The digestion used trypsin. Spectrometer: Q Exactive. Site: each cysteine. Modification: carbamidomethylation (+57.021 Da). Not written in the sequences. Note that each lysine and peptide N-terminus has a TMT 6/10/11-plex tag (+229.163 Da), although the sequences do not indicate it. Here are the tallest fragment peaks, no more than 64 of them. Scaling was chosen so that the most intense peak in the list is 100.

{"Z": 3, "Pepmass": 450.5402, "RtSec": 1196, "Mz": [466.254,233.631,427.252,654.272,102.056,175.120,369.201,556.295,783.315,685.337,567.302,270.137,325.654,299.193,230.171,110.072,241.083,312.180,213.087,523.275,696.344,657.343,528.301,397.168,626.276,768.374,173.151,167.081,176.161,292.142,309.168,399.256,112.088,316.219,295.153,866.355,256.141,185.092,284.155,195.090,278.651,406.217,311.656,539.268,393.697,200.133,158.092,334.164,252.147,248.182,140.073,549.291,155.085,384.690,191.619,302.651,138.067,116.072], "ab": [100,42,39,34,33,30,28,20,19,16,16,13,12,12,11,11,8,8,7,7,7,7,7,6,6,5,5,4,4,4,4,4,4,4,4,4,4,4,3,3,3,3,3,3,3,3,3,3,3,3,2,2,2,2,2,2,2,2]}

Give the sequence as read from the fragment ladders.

The uncharged mass of the precursor at m/z 450.5402 (3+) is 1348.599 Da.

Here is the y series, read from the C-terminus and starting from water plus a proton (19.018):
y1 175.120: +156.102 = R
y2 312.180: +137.060 = H
y3 369.201: +57.021 = G
y4 466.254: +97.053 = P
y5 567.302: +101.048 = T
y6 696.344: +129.042 = E
From the final y ion to the full peptide (MH+): 653.26 = a gap of unknown composition

Stepping through the b ions from the N-terminus, beginning from a proton (1.007):
b1 397.168: +396.161 = S(+79.97) with the terminal +229.16
b3 654.272: +257.104 = a gap that fits A + W, or E + Q (order open)
b4 783.315: +129.043 = E

From these steps alone: S(ph)[257.104 Da]ETPGHR.

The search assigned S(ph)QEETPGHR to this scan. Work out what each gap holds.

257.104 = QE (calculated 257.101)
The peptide's calculated mass is 1348.598 Da.

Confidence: very strong, 99%
Explained peaks:
102.06	immonium E
110.07	immonium H
112.09	immonium R-NH3
158.09	y1-NH3
175.12	y1
195.09	int. GH
230.17	tag ion
233.63	y4++
284.16	y5++
292.14	int. PGH
295.15	y2-NH3
312.18	y2
369.20	y3
397.17	b1
427.25	b2-H3PO4
466.25	y4
539.27	b8-H3PO4++
549.29	y5-H2O
556.30	b3-H3PO4
567.30	y5
626.28	a3
654.27	b3
685.34	b4-H3PO4
696.34	y6
783.32	b4
866.36	b5-H2O